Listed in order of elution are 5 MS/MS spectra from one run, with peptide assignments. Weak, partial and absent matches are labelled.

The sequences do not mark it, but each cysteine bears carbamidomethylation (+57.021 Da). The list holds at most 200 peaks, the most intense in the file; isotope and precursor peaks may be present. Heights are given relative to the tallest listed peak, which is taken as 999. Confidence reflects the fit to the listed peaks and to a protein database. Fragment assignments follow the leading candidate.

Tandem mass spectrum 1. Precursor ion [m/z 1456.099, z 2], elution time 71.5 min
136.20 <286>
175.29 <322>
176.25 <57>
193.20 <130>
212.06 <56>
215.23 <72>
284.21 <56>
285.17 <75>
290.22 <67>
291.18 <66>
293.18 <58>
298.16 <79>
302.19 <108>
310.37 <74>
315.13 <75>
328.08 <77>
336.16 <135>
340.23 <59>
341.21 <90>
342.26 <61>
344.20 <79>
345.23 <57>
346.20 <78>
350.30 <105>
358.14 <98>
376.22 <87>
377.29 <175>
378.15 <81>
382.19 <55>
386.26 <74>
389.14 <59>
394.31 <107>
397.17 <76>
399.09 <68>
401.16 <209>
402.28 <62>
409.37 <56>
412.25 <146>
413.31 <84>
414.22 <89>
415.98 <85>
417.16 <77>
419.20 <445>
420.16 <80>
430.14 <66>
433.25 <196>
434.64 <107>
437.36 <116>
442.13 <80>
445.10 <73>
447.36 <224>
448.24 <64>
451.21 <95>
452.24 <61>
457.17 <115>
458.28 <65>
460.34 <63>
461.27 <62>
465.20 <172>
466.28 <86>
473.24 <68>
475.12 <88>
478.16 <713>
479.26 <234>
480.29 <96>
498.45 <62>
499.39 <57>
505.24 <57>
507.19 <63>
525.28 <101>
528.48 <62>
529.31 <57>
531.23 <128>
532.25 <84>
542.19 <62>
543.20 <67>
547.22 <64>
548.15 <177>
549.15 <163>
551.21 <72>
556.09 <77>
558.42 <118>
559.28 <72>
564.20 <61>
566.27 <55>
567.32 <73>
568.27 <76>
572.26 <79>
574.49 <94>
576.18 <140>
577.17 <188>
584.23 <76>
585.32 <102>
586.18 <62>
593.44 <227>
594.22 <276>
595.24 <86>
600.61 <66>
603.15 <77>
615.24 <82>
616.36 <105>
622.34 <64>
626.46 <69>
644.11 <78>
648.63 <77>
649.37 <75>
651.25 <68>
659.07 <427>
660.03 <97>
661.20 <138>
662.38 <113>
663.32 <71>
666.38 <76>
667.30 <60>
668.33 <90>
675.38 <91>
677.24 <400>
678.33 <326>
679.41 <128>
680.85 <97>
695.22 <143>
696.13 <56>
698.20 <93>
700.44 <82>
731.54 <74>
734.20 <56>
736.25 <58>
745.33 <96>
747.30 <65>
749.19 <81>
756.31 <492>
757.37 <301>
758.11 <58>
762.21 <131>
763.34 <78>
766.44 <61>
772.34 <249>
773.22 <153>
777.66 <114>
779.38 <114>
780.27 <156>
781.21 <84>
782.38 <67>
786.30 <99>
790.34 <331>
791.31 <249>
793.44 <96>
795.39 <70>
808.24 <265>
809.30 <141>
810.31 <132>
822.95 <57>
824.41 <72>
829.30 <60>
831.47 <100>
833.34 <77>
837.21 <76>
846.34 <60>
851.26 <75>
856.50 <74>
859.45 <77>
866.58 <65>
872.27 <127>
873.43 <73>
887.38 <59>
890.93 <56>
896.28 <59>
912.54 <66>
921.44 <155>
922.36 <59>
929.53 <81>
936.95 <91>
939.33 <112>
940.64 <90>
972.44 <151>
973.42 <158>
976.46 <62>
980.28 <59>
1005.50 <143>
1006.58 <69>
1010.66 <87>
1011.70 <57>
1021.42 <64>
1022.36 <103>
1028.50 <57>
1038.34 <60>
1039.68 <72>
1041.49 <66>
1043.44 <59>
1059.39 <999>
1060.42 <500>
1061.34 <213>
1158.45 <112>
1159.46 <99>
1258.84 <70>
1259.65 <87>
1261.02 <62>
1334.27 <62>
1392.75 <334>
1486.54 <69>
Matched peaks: 136.20 imm(Y); 175.29 y1; 284.21 b3-H2O; 290.22 y2; 302.19 b3; 377.29 y3; 465.20 b4; 478.16 y4; 479.26 y4 13C; 566.27 a5; 576.18 b5-H2O or y5-NH3; 593.44 y5; 594.22 b5; 595.24 b5 13C; 677.24 b6-H2O; 695.22 b6; 696.13 b6 13C; 756.31 y6; 757.37 y6 13C; 780.27 a7; 790.34 b7-H2O; 808.24 b7; 809.30 b7 13C; 921.44 b8-H2O; 922.36 b8-H2O 13C; 939.33 b8; 972.44 y8; 1038.34 b9; 1059.39 y9; 1060.42 y9 13C; 1158.45 y10; 1159.46 y10 13C; 1259.65 y11
Proposed peptides: {"EDGYETIMVNCNPETVSTDYDTSDR": "99%"}
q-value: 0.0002
Residues the ladder does not order: E1-G3, N10-E14, T18-D19

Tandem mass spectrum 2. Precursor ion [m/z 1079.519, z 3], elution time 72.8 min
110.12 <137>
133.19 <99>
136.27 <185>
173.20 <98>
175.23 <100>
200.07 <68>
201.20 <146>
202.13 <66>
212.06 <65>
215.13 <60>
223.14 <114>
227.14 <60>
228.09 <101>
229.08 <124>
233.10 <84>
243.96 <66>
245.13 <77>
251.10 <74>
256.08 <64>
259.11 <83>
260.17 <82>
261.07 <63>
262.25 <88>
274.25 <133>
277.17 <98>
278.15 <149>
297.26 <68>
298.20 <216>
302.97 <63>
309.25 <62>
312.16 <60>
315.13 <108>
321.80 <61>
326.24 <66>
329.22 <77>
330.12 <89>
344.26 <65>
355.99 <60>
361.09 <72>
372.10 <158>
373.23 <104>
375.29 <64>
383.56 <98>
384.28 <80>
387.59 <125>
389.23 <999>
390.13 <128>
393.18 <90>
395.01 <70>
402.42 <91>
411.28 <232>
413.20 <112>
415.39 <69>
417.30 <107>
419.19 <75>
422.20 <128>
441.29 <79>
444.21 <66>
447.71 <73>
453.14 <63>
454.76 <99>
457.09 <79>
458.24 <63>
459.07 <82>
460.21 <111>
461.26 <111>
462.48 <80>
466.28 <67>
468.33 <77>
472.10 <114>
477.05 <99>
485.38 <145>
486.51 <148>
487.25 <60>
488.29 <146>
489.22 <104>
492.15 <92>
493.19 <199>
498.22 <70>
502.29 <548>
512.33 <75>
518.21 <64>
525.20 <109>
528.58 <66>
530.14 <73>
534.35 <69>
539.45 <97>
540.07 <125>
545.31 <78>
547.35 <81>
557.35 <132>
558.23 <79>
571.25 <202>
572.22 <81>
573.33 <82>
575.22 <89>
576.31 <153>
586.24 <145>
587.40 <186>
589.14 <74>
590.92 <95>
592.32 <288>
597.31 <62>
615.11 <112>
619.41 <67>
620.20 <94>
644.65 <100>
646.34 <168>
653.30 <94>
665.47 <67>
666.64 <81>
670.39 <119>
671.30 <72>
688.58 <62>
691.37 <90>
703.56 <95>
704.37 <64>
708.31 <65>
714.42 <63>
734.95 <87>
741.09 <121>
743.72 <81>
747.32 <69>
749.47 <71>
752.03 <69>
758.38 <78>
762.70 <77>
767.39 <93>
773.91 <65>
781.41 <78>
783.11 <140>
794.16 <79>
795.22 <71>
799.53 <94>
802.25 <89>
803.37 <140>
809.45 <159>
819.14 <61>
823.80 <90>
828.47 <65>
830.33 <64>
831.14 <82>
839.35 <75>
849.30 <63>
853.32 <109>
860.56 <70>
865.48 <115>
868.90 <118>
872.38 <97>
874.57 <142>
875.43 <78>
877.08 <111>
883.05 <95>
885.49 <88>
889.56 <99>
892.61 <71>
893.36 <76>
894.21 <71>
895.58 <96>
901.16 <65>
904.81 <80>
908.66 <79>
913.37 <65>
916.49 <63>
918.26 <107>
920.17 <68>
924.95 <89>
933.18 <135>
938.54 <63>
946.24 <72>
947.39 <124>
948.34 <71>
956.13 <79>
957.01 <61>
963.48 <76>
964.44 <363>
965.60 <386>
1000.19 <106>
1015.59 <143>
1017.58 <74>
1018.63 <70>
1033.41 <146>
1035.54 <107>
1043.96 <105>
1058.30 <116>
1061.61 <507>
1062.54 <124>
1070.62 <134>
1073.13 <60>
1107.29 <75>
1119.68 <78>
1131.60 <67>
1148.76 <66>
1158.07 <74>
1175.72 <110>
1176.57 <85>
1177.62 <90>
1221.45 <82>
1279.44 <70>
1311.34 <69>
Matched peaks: 110.12 imm(H); 201.20 a2; 229.08 b2; 262.25 y2; 389.23 b3; 390.13 b3 13C; 422.20 y3; 493.19 y4; 502.29 b4; 592.32 y5; 691.37 y6; 803.37 b16 2+; 889.56 y8; 895.58 y17 2+; 964.44 b19-H2O 2+ or b19-NH3 2+; 1017.58 y9; 1221.45 y11
Proposed peptides: {"DICLIPASAHGTNPASAHMAGM[Oxidation]QVVVVACDK": "90%", "DICLIPASAHGTNPASAHM[Oxidation]AGMQVVVVACDK": "10%"}
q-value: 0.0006
Residues the ladder does not order: D1-I2, I5-P14, A15-S16, A17-A20, G21-M22, D30-K31

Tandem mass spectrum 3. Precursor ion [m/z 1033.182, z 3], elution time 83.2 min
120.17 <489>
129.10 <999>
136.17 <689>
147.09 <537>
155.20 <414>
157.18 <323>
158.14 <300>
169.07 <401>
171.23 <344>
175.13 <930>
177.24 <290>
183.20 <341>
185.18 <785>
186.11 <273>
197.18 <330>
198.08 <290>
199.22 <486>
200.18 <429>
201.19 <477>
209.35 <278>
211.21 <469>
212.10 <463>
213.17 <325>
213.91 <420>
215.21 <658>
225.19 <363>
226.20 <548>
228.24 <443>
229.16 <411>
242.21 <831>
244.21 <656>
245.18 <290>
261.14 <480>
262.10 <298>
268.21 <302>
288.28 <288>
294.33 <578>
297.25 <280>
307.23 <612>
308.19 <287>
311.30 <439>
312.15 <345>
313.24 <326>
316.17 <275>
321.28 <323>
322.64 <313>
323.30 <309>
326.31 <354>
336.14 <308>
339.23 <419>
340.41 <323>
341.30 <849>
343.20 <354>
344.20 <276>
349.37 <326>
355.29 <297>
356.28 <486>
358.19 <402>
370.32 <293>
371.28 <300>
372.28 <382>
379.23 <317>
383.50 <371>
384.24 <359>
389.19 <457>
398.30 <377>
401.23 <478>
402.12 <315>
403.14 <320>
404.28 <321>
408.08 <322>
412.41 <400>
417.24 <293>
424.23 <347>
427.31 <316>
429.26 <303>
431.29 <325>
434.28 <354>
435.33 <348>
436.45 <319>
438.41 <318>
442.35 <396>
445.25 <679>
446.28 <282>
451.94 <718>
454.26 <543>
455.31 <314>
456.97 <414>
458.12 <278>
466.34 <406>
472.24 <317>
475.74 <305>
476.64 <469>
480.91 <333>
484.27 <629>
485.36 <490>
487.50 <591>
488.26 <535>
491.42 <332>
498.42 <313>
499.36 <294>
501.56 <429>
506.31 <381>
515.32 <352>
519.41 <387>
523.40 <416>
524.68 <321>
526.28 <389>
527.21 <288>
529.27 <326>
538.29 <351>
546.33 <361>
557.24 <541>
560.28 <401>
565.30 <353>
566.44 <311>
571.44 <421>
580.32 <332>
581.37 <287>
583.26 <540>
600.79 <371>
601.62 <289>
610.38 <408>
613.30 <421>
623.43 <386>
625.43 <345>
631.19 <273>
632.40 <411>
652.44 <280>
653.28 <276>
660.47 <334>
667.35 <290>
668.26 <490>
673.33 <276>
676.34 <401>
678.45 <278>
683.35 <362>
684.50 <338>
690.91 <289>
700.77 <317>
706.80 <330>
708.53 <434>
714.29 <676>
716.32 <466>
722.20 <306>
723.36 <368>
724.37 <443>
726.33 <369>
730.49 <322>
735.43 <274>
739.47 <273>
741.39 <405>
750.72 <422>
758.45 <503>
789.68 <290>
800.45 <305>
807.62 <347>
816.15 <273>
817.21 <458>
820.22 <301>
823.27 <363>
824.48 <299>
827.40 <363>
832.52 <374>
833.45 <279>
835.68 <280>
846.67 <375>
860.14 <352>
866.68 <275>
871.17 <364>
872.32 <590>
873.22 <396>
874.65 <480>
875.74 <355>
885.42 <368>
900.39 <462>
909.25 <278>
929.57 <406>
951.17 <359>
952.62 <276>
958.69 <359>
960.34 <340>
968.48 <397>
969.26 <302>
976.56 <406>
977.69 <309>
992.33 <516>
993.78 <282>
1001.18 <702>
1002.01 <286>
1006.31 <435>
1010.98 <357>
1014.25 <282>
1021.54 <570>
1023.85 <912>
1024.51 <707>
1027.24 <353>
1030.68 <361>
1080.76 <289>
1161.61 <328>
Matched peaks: 120.17 imm(F); 147.09 y1; 242.21 b2; 307.23 y2; 341.30 b3; 454.26 y3; 583.26 y4; 714.29 y5; 758.45 b8; 827.40 y6; 835.68 b18-H2O 2+; 846.67 y15 2+; 1001.18 b21 2+; 1021.54 y19 2+
Proposed peptides: {"LQVAAGM[Oxidation]ANPSPPVGPALGQQGVNIMEFCK": "99%"}
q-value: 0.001
Residues the ladder does not order: L1-Q2, A4-A8, N9-S11, P12-G15, P16-Q21, G22-N24

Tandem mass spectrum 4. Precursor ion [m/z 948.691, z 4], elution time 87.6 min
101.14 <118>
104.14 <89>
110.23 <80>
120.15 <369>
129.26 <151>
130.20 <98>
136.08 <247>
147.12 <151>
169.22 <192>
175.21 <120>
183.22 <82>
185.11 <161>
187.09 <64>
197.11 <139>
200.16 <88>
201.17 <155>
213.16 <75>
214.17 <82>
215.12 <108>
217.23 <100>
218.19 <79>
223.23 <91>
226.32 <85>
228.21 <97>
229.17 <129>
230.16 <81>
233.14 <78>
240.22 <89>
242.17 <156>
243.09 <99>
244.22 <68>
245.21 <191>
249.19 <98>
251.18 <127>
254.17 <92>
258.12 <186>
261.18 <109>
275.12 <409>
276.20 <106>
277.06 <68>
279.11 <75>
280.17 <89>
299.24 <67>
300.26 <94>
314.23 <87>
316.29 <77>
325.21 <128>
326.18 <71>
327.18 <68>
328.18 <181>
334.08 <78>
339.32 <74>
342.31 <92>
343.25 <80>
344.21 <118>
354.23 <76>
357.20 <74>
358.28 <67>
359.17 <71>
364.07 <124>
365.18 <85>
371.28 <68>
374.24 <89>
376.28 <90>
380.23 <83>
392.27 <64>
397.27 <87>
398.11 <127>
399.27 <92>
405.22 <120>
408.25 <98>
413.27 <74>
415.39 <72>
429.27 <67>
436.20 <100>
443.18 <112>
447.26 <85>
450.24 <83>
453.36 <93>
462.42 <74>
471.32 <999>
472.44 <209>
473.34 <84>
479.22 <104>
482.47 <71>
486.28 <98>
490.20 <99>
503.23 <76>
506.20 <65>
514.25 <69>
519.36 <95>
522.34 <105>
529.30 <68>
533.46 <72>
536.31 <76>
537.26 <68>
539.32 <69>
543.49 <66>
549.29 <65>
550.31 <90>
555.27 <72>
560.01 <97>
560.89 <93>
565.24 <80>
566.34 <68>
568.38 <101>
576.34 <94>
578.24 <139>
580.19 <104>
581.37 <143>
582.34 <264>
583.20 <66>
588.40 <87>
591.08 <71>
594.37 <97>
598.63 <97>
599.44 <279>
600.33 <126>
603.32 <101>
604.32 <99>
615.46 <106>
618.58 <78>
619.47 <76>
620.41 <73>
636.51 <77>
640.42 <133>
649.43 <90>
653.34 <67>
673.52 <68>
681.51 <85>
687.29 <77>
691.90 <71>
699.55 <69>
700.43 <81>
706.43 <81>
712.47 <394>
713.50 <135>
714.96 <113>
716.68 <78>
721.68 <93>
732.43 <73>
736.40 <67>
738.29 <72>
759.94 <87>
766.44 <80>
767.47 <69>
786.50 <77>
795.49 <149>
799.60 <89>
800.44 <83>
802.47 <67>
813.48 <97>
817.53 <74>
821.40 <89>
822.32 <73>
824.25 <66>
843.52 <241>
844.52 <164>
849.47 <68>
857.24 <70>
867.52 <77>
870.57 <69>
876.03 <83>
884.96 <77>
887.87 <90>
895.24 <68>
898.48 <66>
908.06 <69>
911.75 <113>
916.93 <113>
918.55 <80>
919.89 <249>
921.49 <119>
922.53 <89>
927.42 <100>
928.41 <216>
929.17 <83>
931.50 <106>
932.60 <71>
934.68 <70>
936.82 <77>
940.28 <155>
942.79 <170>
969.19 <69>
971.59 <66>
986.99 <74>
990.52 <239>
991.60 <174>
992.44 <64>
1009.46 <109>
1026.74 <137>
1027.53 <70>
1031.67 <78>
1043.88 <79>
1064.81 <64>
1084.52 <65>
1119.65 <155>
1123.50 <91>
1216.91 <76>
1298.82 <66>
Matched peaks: 104.14 imm(M); 120.15 imm(F); 136.08 imm(Y); 147.12 y1; 200.16 y2-H2O; 201.17 y2-NH3; 233.14 b2-H2O; 251.18 b2; 275.12 y3; 354.23 a3; 374.24 y4; 471.32 y5; 472.44 y5 13C; 479.22 b4; 578.24 b5; 581.37 y6-H2O; 582.34 y6-NH3; 583.20 y6-NH3 13C; 599.44 y6; 600.33 y6 13C; 712.47 y7; 713.50 y7 13C; 843.52 y8; 844.52 y8 13C; 990.52 y9; 991.60 y9 13C; 1119.65 y10; 1298.82 y24 2+
Proposed peptides: {"YSMPVPM[Oxidation]M[Oxidation]NIINGGEHADNNVDIQEFMIQPVGAK": "55%", "YSM[Oxidation]PVPM[Oxidation]MNIINGGEHADNNVDIQEFMIQPVGAK": "20%", "YSM[Oxidation]PVPMM[Oxidation]NIINGGEHADNNVDIQEFMIQPVGAK": "15%"}

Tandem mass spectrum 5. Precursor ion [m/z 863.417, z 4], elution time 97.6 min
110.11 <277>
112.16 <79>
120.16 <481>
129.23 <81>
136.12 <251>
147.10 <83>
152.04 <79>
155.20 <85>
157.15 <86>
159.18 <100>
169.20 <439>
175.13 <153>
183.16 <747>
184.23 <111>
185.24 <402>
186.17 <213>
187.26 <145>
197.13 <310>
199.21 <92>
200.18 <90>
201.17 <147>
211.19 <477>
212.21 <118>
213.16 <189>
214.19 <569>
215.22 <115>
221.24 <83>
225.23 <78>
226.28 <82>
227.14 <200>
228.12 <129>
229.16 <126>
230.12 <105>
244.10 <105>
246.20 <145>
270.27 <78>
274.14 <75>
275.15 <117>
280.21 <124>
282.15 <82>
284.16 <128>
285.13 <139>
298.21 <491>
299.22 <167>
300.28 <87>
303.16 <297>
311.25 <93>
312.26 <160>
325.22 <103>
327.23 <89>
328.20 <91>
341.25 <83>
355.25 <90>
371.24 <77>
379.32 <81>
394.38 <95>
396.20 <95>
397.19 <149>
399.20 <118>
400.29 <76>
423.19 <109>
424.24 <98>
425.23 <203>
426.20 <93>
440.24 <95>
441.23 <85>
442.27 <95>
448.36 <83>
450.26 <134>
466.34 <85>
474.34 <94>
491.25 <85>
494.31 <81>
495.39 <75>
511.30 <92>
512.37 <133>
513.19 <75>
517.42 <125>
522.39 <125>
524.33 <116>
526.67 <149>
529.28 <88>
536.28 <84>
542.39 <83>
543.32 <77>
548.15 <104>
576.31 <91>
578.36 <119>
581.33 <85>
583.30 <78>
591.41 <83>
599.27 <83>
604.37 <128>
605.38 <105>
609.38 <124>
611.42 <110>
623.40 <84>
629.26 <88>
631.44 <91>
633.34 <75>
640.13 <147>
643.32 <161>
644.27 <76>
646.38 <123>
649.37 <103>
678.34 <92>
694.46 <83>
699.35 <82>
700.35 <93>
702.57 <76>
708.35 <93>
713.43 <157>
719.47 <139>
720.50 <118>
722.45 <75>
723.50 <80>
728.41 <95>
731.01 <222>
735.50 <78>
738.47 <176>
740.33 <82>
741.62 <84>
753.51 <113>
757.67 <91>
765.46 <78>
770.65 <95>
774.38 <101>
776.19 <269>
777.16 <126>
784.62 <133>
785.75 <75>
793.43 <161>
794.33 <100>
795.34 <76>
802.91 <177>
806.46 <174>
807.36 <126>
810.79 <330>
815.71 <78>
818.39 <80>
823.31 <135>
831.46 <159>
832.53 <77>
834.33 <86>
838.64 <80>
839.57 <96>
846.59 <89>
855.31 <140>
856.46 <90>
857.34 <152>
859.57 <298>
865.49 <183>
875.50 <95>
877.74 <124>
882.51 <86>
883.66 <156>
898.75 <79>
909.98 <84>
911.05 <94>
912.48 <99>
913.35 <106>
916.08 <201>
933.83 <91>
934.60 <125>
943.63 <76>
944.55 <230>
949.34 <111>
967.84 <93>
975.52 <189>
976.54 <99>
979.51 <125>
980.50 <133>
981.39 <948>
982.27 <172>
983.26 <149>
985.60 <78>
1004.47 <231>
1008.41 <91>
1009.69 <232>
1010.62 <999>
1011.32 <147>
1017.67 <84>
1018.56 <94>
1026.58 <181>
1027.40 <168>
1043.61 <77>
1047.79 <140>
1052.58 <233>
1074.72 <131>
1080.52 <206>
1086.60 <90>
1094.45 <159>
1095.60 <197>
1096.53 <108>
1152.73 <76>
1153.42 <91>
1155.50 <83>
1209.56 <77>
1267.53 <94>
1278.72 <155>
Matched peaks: 110.11 imm(H); 120.16 imm(F); 175.13 y1; 197.13 b2-NH3; 214.19 b2; 274.14 y2; 311.25 b3; 371.24 y3-NH3; 511.30 b5; 517.42 y4; 646.38 y5; 793.43 y6; 794.33 y6 13C; 979.51 y8; 1010.62 b19-H2O 2+; 1026.58 y18 2+; 1094.45 y9; 1152.73 y20 2+; 1209.56 y10
Proposed peptides: {"VNPLSPVDLVIDHSVTVDHFGDDDAFEENVR": "99%"}
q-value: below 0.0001
Residues the ladder does not order: V1-N2, L4-S5, P6-I11, D12-H13, S14-G21, D24-A25, E28-N29

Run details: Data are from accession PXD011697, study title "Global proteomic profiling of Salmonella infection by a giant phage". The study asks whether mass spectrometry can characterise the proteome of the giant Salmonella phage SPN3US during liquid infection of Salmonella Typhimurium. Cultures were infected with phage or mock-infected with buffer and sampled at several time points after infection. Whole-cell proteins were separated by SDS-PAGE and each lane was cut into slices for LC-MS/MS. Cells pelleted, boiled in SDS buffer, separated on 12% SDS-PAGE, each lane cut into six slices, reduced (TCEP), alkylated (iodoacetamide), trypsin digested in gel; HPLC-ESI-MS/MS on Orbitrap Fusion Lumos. enzyme=trypsin. MS/MS acquired on Orbitrap Fusion Lumos. MS2 resolution: low (0.5 m/z tolerance).